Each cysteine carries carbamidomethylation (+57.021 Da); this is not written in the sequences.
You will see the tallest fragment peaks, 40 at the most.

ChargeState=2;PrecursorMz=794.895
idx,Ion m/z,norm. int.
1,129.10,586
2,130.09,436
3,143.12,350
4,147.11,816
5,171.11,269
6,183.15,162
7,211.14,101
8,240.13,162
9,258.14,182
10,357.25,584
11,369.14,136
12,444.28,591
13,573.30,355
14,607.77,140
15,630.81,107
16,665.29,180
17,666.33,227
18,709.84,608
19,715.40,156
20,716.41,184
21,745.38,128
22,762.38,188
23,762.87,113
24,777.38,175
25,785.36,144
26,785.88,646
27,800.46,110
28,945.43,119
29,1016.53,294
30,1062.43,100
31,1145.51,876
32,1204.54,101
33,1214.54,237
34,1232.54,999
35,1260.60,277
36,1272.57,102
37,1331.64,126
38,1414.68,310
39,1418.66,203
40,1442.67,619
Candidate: GLSADESERAQ(deam)SPIK
Probability correct: 0.98
Other candidates: nothing close
Bonds covered: 11 of 14
Protein match: Phosphotransferase (Gck, A0A2B4SV83)
Neutral mass: 1587.775 Da
Matched peaks:
147.11,y1+
357.25,y3+
444.28,y4+
800.46,y7+
1016.53,y9+
573.30,y10++
1260.60,y11+
630.81,y11++
1331.64,y12+
666.33,y12++
1418.66,y13+
709.84,y13++
171.11,b2+
258.14,b3+
945.43,b9+
1145.51,b11+
1232.54,b12+
665.29,b13++
1442.67,b14+
129.10,y1-H2O+
130.09,y1-NH3+
240.13,b3-H2O+
1214.54,b12-H2O+
607.77,b12-H2O++
143.12,a2+
1204.54,a12+
1414.68,a14+
785.88,prec-H2O++
183.15,PI-CO internal
211.14,PI internal

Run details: Protease for the digest: trypsin. These are HCD spectra.